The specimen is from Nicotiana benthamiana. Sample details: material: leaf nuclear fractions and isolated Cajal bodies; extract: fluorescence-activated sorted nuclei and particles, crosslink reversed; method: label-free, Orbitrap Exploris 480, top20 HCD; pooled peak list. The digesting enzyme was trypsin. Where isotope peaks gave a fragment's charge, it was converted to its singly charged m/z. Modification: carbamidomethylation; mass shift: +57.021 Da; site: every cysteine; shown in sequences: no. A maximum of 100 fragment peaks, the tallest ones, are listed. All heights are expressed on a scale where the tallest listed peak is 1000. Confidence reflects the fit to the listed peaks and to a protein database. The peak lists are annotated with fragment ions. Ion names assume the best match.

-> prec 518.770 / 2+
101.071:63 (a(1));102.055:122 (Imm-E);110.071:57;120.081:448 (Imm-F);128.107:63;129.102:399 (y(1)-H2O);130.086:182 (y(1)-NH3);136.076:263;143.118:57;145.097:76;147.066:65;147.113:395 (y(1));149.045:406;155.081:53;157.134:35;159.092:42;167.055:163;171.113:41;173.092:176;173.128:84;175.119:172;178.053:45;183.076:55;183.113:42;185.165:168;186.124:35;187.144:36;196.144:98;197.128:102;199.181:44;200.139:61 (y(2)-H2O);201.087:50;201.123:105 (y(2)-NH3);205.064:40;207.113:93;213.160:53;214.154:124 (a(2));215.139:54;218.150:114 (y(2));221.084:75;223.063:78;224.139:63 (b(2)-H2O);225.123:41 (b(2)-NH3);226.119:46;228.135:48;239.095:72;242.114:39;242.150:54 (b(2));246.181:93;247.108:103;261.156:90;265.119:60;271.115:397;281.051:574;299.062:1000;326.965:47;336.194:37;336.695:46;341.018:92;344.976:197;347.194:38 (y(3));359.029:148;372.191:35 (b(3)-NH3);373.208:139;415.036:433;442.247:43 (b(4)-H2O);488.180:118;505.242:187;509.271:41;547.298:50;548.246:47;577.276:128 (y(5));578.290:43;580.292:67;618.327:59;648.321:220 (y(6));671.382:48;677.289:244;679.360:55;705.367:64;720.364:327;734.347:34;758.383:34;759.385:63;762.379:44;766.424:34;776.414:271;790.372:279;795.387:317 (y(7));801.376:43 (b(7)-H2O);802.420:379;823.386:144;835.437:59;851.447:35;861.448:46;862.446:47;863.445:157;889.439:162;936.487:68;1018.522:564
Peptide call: QLFATEEAK (prob. 99%)
PTMs: none
Elemental formula: C46H73N11O16
Monoisotopic mass: 1035.5237 Da
Matched intensity: 23%
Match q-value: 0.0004
Measured neutral mass: 1035.525 Da
Residues whose order the peaks leave open: Q1-L2, T5-E6